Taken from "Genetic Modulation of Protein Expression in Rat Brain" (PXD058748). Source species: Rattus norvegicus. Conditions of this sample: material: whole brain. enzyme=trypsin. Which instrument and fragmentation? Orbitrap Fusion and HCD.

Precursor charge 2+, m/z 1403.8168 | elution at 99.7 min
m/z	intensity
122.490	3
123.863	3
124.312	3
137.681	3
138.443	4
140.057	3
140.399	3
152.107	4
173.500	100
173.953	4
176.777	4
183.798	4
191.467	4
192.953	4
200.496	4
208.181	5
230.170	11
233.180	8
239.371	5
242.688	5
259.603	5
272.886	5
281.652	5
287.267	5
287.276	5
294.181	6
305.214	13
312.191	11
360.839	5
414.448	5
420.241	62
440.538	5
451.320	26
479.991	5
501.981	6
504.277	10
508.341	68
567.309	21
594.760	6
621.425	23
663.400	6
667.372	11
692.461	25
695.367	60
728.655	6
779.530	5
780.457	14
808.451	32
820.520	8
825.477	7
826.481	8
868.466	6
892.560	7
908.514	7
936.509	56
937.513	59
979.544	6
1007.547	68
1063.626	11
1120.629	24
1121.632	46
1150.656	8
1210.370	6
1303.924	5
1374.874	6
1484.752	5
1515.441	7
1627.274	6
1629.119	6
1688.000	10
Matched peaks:
294.181  int(PLT-H2O)
305.214  intact tag
312.191  int(PLT)
420.241  b1+
451.320  y1+
508.341  y2+
567.309  b2+
621.425  y3+
667.372  a3+
692.461  y4+
695.367  b3+
780.457  a4+
808.451  b4+
820.520  y5+
908.514  a5+
936.509  b5+
937.513  b5+ M+1
1007.547  b6+
1120.629  b7+
Ranking:
1. (tmtpro)-DFQLQALPLTLLSGNAQALGK(tmtpro) (confidence 99%)
Modifications: a TMTpro tag on the N-terminus and a TMTpro tag on K21
Formula: C115[13C]14H214N28[15N]4O36
Theoretical neutral mass: 2805.6250 Da
Intensity explained: 58%
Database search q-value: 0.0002
Observed mass: 2805.619 Da
Order not shown by the fragments: P8-A16